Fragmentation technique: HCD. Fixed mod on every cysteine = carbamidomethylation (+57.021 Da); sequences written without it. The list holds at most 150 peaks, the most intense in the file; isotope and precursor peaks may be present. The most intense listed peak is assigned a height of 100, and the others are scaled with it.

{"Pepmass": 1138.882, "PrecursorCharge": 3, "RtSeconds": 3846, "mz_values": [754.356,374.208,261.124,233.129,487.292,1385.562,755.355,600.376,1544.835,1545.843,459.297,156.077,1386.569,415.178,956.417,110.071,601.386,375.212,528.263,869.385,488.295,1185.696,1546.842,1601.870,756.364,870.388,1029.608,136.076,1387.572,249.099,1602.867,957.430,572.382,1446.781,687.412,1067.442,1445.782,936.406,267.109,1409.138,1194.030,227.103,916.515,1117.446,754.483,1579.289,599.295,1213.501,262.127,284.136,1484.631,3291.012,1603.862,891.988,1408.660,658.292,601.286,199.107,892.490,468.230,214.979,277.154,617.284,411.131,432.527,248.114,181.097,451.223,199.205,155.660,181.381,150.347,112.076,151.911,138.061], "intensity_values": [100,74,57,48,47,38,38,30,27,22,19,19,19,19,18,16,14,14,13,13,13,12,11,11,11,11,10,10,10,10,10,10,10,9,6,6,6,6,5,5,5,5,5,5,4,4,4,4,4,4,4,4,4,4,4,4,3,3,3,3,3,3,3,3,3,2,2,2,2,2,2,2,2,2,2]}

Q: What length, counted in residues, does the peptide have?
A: 30 residues in total.

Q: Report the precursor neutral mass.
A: The expression (m/z − 1.00728) × 3 evaluates to 3413.624 Da.

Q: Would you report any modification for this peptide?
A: No, there is none to report.

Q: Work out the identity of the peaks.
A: {"110.071": "immonium H", "136.076": "immonium Y", "156.077": "y1", "181.097": "internal PT-H2O", "199.107": "internal PT", "227.103": "internal PE", "233.129": "a2", "261.124": "b2", "262.127": "b2 iso1", "267.109": "y2-NH3", "277.154": "internal YL", "284.136": "y2", "374.208": "b3", "375.212": "b3 iso1", "415.178": "y3", "459.297": "a4", "487.292": "b4", "488.295": "b4 iso1", "528.263": "y4", "572.382": "a5", "600.376": "b5", "687.412": "b6", "754.356": "y6", "755.355": "y6 iso1", "756.364": "y6 iso2", "869.385": "y7", "870.388": "y7 iso1", "891.988": "b16-NH3++", "892.490": "b16-NH3++ iso1", "916.515": "b8", "956.417": "y8", "1029.608": "b9", "1067.442": "y9-NH3", "1185.696": "b10", "1213.501": "y10", "1385.562": "y12", "1386.569": "y12 iso1", "1387.572": "y12 iso2", "1445.782": "b12", "1446.781": "b12 iso1", "1484.631": "y13", "1544.835": "b13", "1545.843": "b13 iso1", "1546.842": "b13 iso2", "1601.870": "b14", "1602.867": "b14 iso1", "1603.862": "b14 iso2"}

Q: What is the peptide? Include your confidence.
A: PYLLISTQIRMEVGPTMVGDEQSDPELMQH
Assignment confidence: secure, 99%
Next best: -

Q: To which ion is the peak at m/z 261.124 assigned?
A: It is b2 at m/z 261.124: the first 2 residues (PY), charge 1+.

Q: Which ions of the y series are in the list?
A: y1, y2, y3, y4, y6, y7, y8, y10, y12 and y13.